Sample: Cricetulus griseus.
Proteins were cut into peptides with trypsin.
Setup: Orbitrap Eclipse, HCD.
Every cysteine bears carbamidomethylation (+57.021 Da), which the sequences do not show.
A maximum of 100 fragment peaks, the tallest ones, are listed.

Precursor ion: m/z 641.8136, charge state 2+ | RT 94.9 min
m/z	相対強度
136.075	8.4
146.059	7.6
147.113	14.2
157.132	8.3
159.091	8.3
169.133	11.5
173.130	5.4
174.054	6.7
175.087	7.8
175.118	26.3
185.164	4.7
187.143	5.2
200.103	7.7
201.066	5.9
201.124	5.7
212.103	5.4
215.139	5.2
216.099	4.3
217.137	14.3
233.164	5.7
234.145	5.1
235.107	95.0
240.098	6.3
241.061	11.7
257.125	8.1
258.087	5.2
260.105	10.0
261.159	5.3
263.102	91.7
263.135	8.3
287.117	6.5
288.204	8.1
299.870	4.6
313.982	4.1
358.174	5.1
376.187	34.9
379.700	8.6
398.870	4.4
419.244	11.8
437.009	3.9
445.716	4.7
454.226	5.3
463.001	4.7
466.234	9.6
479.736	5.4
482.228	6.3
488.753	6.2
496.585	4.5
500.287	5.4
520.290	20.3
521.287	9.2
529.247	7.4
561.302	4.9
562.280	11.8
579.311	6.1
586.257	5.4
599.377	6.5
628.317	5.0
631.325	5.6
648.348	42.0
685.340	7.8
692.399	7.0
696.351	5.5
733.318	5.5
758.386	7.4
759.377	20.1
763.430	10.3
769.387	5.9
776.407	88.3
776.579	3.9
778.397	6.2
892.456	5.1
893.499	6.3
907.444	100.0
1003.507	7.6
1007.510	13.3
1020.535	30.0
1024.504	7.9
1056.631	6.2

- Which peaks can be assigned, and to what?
  y1 175.118
y2 288.204
y3 419.244
y4 520.290
y5 648.348
y6 776.407
y7 907.444
y7^2+ 454.226
y8 1020.535
b2 263.102
b3 376.187
y5-NH3 631.325
y6-NH3 759.377
y6-H2O^2+ 379.700
y7-NH3^2+ 445.716
y8-NH3 1003.507
b3-H2O 358.174
a2 235.107
int(FL-CO) 233.164
int(QQ) 257.125
int(MQ) 260.105
int(FL) 261.159

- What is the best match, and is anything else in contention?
  DFLMQQTMLR
Confidence: 99%
Other possibilities: nothing close